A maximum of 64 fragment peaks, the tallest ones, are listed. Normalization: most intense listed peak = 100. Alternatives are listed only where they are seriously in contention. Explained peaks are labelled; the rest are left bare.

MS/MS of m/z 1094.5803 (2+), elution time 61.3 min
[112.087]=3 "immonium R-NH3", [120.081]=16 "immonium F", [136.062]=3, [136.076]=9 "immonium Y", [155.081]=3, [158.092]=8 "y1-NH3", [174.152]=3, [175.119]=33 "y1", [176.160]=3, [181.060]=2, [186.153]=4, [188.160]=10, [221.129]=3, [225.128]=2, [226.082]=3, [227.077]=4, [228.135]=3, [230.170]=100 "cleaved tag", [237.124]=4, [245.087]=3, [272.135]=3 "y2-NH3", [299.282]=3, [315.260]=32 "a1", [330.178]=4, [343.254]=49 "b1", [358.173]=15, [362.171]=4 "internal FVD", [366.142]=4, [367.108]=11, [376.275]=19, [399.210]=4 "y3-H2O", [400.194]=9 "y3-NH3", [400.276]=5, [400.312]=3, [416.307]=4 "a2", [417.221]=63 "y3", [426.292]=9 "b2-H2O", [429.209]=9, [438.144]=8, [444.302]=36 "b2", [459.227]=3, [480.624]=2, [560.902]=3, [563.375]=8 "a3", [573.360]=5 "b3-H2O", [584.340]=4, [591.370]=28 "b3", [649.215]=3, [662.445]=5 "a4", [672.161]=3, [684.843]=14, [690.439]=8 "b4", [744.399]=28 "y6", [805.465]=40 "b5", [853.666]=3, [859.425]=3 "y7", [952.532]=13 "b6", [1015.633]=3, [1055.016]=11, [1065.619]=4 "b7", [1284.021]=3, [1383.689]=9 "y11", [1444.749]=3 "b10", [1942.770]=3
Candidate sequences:
1) [TMT6plex]-LTFVDFLTYDVLDQNR | very strong
Modified residues: a TMT 6/10/11-plex tag on the N-terminus
Elemental formula: C98[13C]4H155N22[15N]O30
Monoisotopic mass: 2187.1415 Da
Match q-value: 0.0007

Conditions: This sample is of Mus musculus origin. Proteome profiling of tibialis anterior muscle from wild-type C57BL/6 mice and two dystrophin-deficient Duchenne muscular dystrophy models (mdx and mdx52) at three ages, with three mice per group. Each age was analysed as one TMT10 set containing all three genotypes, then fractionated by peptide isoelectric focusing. The enzyme used for digestion was trypsin. The spectra come from Q Exactive, and fragmentation was by HCD.